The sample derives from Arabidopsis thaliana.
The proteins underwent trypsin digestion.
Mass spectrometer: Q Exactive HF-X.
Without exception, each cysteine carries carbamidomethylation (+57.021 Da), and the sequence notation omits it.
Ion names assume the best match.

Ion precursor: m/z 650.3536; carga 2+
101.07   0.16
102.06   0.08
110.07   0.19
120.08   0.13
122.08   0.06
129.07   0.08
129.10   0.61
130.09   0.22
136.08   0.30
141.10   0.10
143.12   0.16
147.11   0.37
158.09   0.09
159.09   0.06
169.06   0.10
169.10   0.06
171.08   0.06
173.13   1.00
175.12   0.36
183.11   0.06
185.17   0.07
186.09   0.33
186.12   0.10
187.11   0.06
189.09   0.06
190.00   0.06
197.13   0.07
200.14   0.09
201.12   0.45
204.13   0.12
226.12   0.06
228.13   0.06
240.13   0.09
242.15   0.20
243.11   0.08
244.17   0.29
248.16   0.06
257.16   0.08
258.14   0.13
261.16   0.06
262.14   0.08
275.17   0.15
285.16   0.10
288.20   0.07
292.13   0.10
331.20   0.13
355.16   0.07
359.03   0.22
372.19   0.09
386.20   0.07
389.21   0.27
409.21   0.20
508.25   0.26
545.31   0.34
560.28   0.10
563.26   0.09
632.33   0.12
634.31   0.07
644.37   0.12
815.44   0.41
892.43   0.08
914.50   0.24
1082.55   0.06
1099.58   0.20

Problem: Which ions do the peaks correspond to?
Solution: 101.07 immonium Q, 129.10 y1-18, 130.09 y1-17, 147.11 y1, 158.09 int(GQ-28), 173.13 a2, 183.11 b2-18, 186.09 int(GQ), 200.14 int(QV-28), 201.12 b2, 228.13 int(QV), 240.13 b3-18, 243.11 int(NQ), 257.16 y2-18, 258.14 b3, 275.17 y2, 285.16 int(VGQ), 372.19 y3-17, 386.20 b4, 389.21 y3, 545.31 y5, 644.37 y6, 815.44 y8, 914.50 y9, 1082.55 y11-17, 1099.58 y11

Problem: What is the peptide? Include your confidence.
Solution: TVGQVGNVGVNQK
Confidence: 99%

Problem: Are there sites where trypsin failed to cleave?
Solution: No.

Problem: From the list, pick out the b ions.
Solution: b2, b3 and b4.

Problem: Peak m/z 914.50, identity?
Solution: Ion y9 is the peak at m/z 914.50: the last 9 residues (VGNVGVNQK), charge 1+.